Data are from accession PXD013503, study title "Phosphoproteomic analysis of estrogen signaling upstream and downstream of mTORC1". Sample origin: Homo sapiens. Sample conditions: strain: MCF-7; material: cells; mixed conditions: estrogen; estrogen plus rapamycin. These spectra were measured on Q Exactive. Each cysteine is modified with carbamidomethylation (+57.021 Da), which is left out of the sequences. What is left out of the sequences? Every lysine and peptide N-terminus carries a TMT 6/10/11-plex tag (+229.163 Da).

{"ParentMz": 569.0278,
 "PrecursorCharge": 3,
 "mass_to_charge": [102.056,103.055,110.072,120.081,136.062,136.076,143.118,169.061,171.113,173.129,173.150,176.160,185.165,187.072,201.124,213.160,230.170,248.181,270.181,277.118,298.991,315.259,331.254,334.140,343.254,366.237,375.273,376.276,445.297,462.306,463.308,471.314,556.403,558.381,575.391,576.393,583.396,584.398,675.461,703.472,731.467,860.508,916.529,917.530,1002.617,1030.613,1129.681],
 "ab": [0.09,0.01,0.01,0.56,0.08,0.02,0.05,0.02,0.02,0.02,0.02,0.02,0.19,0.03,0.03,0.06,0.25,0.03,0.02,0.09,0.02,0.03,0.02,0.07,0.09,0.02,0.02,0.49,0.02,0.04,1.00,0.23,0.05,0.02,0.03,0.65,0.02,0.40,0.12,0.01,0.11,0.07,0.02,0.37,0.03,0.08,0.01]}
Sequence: SKLDQVLSK, 75% or KEVTNVISK, 15%
More than one sequence is compatible with the scan.
Precursor neutral mass: 1704.062 Da
Peak labels (first sequence): LS-28 internal = 173.129, VL-28 internal = 185.165, LS internal = 201.124, VL internal = 213.160, cleaved tag = 230.170, y1 = 376.276, y2-18 = 445.297, y2 = 463.308, y3-18 = 558.381, y3 = 576.393, y4 = 675.461
Probable co-eluting peptide: LGAIFLEGVTVK, 3+, precursor 569.03. Ions: b3 = 471.314, b4 = 584.398, b5 = 731.467, b8 = 1030.613, b9 = 1129.681